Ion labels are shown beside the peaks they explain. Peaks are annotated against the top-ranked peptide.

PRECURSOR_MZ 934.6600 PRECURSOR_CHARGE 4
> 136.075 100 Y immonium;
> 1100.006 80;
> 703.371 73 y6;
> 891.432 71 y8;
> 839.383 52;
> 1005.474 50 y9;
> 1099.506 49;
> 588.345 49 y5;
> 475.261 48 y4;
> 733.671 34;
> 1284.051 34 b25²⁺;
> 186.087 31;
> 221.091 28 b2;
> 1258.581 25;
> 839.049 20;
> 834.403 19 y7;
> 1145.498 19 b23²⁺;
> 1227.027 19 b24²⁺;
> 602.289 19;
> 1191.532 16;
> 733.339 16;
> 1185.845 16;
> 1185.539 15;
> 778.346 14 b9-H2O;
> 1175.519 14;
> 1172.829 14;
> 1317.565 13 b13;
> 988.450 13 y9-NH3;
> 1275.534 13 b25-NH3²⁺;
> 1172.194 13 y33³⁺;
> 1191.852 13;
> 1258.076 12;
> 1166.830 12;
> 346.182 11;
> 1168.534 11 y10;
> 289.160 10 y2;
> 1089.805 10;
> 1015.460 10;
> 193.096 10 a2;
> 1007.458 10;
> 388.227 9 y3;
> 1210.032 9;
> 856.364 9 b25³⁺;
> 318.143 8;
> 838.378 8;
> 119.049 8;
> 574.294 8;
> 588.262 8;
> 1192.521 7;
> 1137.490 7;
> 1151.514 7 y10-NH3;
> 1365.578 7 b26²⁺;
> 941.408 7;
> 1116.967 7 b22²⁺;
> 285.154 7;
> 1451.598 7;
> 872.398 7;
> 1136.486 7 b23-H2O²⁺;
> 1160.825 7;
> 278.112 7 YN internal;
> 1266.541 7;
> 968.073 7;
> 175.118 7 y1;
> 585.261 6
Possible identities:
1) YGSGSSLSGSYRDPAAMHTGSYGYNYNGMDLSVNR isolated at M+1 (high)
2) YGSGSSLSGSYRDPAAMHTGSYGYN[Deamidated]YNGMDLSVNR (very low)
The extra dalton could be deamidation or an isotope peak.
PTMs: none | Molecular formula: C158H232N46O56S2 | Intensity explained: 53% | Bond coverage: 15 of 34 | Neutral mass: 3734.611 Da (M+1 peak)

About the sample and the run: Sample origin: Homo sapiens. Ion dissociation was performed by HCD.